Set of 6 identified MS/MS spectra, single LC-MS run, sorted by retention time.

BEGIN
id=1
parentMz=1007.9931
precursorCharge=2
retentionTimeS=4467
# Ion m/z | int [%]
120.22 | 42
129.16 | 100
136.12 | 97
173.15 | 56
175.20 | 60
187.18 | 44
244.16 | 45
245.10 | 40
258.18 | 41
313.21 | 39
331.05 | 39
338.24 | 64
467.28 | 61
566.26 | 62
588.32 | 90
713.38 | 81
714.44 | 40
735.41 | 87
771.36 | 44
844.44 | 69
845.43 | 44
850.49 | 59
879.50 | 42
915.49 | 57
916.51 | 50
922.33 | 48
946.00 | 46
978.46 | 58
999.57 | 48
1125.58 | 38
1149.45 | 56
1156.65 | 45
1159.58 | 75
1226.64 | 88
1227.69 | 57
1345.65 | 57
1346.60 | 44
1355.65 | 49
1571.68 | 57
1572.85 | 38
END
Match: TAGTICLETFKDFPQMGR (confidence 90%)
Interpreted peaks: 120.22 = imm F; 173.15 = b2+; 175.20 = y1+; 313.21 = b4-H2O+; 331.05 = b4+; 588.32 = y5+; 735.41 = y6+; 771.36 = b8-H2O+; 850.49 = y7+; 922.33 = y16++; 978.46 = y8+; 1125.58 = y9+; 1226.64 = y10+; 1227.69 = y10+ isotope; 1355.65 = y11+; 1571.68 = y13+; 1572.85 = y13+ isotope

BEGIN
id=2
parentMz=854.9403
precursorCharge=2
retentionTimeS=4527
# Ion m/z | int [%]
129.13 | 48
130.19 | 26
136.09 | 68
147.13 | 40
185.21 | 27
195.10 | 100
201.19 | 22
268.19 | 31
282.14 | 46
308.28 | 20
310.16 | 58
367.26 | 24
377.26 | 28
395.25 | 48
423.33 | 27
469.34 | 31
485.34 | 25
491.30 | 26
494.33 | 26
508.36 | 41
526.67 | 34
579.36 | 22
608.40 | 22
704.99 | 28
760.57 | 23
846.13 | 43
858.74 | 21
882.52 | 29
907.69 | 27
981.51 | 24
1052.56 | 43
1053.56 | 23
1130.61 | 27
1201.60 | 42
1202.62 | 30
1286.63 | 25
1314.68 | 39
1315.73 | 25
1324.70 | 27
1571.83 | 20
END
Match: HGSILACAEVAYALYK (confidence 90%)
Species: Homo sapiens
Interpreted peaks: 129.13 = y1-H2O+; 136.09 = imm Y; 147.13 = y1+; 195.10 = b2+; 282.14 = b3+; 310.16 = y2+; 367.26 = a4+; 377.26 = b4-H2O+; 395.25 = b4+; 423.33 = y3+; 491.30 = b10++ or b5-NH3+; 494.33 = y4+; 508.36 = b5+; 579.36 = b6+; 608.40 = b12++; 846.13 = precursor-H2O++; 882.52 = b9+; 981.51 = b10+; 1052.56 = b11+; 1053.56 = b11+ isotope; 1130.61 = y10+; 1201.60 = y11+; 1202.62 = y11+ isotope; 1286.63 = b13+; 1314.68 = y12+; 1315.73 = y12+ isotope; 1571.83 = y15+

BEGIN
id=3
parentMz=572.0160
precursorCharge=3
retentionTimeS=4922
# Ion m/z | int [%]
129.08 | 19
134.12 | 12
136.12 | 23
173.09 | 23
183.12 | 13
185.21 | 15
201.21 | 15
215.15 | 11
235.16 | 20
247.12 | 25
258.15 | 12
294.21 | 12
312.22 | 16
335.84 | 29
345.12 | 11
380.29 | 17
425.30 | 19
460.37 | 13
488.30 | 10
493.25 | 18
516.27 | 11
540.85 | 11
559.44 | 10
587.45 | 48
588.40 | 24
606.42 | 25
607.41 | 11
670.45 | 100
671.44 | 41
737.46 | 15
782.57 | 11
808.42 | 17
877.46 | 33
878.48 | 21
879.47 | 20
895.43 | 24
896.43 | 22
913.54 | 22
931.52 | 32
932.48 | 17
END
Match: KIVFVPGCSIPLTIVK (confidence 90%)
Species: Homo sapiens
Interpreted peaks: 129.08 = y1-H2O+; 294.21 = b5++; 335.84 = y6++; 460.37 = y4+; 488.30 = b4+; 516.27 = y10++; 559.44 = a5+; 587.45 = b5+; 588.40 = b5+ isotope; 670.45 = y6+; 671.44 = y6+ isotope; 913.54 = b9-H2O+; 931.52 = b9+; 932.48 = b9+ isotope

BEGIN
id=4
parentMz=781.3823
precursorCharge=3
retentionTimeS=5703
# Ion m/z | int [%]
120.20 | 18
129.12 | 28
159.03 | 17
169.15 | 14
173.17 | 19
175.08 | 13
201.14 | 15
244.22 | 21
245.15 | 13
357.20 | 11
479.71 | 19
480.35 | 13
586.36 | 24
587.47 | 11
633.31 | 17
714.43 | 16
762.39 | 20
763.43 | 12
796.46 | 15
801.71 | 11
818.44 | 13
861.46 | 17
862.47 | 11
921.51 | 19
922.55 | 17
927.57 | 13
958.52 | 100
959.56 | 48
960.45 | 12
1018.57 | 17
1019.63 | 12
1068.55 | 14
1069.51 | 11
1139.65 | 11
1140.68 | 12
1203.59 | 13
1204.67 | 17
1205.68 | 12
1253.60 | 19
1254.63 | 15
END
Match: KGPFFGLACFANMPVESELER (confidence 90%)
Species: Homo sapiens
Interpreted peaks: 120.20 = imm F; 169.15 = b2-NH3+; 175.08 = y1+; 479.71 = y8++; 633.31 = y5+; 762.39 = y6+; 763.43 = y6+ isotope; 818.44 = b8+; 861.46 = y7+; 862.47 = y7+ isotope; 921.51 = b9+; 958.52 = y8+; 959.56 = y8+ isotope; 1068.55 = b10+; 1069.51 = b10+ isotope; 1139.65 = b11+; 1203.59 = y10+; 1253.60 = b12+; 1254.63 = b12+ isotope

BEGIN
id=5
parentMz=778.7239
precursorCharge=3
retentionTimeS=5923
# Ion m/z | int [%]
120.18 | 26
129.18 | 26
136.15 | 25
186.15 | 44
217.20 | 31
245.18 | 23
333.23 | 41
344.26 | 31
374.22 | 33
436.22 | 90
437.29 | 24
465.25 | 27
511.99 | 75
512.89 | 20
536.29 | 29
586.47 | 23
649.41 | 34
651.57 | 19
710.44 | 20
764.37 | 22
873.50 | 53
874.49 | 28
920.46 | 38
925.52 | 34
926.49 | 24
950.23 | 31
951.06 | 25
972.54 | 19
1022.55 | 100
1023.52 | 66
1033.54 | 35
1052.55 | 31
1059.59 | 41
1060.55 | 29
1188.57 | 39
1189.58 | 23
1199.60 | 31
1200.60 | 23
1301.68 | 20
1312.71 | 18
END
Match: ANFIEADKYFLPFELACQSK (confidence 90%)
Species: Homo sapiens
Interpreted peaks: 120.18 = imm F; 129.18 = y1-H2O+; 136.15 = imm Y; 186.15 = b2+; 217.20 = y2-NH3+; 333.23 = b3+; 344.26 = y3-H2O+; 465.25 = y4+; 511.99 = y9++; 536.29 = y5+; 649.41 = y6+; 925.52 = y8+; 926.49 = y8+ isotope; 1022.55 = y9+; 1023.52 = y9+ isotope; 1052.55 = b9+; 1199.60 = b10+; 1200.60 = b10+ isotope; 1312.71 = b11+

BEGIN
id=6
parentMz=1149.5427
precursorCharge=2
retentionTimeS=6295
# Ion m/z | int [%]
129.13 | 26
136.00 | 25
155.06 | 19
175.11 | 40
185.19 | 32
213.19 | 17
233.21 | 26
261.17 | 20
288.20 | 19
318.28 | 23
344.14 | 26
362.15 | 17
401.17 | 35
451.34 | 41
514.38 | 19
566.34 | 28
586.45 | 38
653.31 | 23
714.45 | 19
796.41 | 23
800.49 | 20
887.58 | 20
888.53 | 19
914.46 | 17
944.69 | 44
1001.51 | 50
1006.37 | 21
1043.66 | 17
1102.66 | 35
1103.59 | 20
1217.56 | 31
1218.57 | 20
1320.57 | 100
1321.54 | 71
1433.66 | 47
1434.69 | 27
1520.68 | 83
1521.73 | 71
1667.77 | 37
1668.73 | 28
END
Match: VLGPYTFSICDTSNFSDYIR (confidence 90%)
Species: Homo sapiens
Interpreted peaks: 136.00 = imm Y; 175.11 = y1+; 185.19 = a2+; 213.19 = b2+; 288.20 = y2+; 451.34 = y3+; 566.34 = y4+; 653.31 = y5+; 800.49 = y6+; 914.46 = y7+; 1001.51 = y8+; 1043.66 = y18++; 1102.66 = y9+; 1103.59 = y9+ isotope; 1217.56 = y10+; 1218.57 = y10+ isotope; 1320.57 = y11+; 1321.54 = y11+ isotope; 1433.66 = y12+; 1434.69 = y12+ isotope; 1520.68 = y13+; 1521.73 = y13+ isotope; 1667.77 = y14+; 1668.73 = y14+ isotope

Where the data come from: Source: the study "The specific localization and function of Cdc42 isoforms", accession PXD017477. Species: Homo sapiens. Sample details: strain: HEK; material: cell lysate; extract: GFP-Trap immunoprecipitation, on-bead trypsin/LysC digest; time: 2 days after transfection. enzyme=trypsin. Fragment spectra were generated by HCD and measured on Orbitrap Fusion. Low-resolution MS/MS; allow 0.5 m/z on fragment masses.